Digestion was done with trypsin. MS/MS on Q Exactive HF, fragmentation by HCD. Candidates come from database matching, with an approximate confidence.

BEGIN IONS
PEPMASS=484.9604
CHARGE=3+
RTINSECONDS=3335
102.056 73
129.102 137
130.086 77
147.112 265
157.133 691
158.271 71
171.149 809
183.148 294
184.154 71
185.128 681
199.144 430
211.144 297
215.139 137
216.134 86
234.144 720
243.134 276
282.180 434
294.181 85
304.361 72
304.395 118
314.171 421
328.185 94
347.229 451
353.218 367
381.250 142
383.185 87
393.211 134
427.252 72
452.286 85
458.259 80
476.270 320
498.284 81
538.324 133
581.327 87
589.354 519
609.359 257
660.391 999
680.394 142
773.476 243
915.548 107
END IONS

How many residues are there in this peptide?
A total of 14 residues.

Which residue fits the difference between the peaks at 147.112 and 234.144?
gap=87.032; residue=serine (S); residue mass=87.032

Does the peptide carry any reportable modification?
No, none.

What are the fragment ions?
mz,ion
147.112,y1 +K
234.144,y2 +S
347.229,y3 +L
476.270,y4 +E
589.354,y5 +L
660.391,y6 +A
773.476,y7 +I
915.548,y9 +AA
199.144,b2 +VV
328.185,b3 +E
538.324,b5 +PL
609.359,b6 +A
680.394,b7 +A
129.102,y1-H2O
130.086,y1-NH3
216.134,y2-H2O
458.259,y4-H2O
171.149,a2
157.133,int LA-CO
183.148,int PL-CO
185.128,int LA
211.144,int PL
215.139,int LE-CO
243.134,int LE
282.180,int PLA
314.171,int ALE
353.218,int PLAA
427.252,int IALE
102.056,immonium E
184.154,int PL-CO 13C

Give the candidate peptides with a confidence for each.
VVEPLAAIALELSK
How sure: secure